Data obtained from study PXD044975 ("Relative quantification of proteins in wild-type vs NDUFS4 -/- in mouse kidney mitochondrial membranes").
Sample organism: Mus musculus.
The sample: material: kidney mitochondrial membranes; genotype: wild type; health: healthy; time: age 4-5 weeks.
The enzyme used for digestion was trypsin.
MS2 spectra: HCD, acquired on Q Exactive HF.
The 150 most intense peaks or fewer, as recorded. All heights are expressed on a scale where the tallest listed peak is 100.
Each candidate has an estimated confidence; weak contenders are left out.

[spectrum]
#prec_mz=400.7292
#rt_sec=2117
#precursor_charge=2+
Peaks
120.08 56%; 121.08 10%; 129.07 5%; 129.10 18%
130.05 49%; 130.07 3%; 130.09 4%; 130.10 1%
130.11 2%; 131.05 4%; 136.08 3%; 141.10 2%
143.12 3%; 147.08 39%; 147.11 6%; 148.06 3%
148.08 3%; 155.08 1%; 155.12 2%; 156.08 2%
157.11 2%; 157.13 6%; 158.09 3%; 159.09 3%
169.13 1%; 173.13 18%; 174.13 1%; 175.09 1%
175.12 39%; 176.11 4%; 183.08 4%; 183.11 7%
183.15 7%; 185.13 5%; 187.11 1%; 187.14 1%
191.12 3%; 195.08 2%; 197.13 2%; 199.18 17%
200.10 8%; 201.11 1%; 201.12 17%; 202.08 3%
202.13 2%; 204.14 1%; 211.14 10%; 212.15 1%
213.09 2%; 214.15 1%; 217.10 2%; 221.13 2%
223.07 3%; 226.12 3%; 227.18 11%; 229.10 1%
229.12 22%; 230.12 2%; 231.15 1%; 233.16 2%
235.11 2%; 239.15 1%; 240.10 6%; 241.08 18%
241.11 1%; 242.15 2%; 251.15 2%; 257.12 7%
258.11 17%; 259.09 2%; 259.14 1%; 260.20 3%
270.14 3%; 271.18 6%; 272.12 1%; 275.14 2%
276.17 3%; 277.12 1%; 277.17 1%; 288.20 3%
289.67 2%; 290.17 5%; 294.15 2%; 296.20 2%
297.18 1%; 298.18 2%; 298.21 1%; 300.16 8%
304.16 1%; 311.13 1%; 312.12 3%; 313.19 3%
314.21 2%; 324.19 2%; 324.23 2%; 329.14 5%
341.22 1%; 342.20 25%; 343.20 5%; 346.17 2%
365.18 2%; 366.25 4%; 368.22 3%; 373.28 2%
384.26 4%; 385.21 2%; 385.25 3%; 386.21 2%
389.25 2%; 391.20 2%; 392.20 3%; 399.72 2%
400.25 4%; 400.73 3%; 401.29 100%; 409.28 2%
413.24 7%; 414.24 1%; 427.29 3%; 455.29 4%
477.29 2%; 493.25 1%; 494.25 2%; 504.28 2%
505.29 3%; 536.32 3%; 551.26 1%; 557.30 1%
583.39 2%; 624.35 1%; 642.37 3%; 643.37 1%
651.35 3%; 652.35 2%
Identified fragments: 130.05 y1-NH3 | 147.08 y1 | 342.20 b3 | 229.12 b2 | 258.11 y2-NH3 | 201.12 a2 | 413.24 internal-DLIA | 257.12 y2-H2O | 329.14 y3-NH3 | 343.20 b3 13C | 129.07 y1-H2O | 455.29 b4 | 148.08 y1 13C | 427.29 a4 | 400.73 precursor++ | 313.19 internal-IAQ | 275.14 y2 | 230.12 b2 13C | 314.21 a3 | 346.17 y3 | 202.13 a2 13C | 324.19 b3-H2O | 298.21 internal-LIA | 414.24 internal-DLIA 13C
What it could be: {"LDLIAQQ": "toss-up", "IDLIAQQ": "toss-up"}
These differ only by I and L, which have the same mass.
Measured neutral mass: 799.444 Da